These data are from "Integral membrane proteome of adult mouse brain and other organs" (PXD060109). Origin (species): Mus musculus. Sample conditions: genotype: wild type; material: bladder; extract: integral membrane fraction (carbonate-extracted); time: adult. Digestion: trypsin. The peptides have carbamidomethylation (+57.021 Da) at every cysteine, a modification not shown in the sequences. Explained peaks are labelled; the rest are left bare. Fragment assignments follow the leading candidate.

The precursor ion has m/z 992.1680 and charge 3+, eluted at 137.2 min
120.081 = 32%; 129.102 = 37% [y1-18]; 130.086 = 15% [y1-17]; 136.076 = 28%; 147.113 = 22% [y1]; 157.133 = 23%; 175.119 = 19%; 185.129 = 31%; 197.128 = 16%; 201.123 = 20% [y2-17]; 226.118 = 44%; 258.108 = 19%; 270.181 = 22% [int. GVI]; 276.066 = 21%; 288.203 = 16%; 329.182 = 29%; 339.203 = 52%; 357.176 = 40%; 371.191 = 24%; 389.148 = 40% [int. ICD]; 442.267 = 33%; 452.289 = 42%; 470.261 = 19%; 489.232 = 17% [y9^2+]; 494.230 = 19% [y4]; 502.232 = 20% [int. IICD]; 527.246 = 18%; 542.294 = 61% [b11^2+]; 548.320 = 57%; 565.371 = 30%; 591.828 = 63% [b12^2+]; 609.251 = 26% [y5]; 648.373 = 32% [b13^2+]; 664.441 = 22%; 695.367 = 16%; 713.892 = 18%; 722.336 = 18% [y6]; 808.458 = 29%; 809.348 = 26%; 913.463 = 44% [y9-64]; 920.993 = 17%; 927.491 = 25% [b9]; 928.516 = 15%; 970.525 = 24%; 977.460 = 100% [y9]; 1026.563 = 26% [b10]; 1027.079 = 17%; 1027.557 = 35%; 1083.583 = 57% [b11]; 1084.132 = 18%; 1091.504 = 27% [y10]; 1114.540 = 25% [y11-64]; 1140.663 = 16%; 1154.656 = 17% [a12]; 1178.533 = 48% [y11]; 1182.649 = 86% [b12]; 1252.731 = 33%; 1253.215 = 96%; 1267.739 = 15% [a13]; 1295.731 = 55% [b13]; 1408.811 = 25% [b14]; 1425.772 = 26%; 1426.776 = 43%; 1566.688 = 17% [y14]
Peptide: LGRPSLSSEVGVIICDISNPASLDEM[Oxidation]AK (90%)
Formula: C125H212N34O45S2; Calculated monoisotopic mass: 2973.4787 Da; Mass error: +1.2 ppm; Bonds covered: 13 of 27; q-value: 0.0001; Protein's organism: Mus musculus; Observed mass: 2973.482 Da; Residues whose order the peaks leave open: L1-E9, C15-I17, P20-S22, E25-A27
Another precursor seems to contribute: IAEGVPQLLIVLTAEPSGDDVRGPSVVLK [z=3] - b2 (185.129) | b4 (371.191) | b5 (470.261) | b8 (808.458) | y14 (1425.772)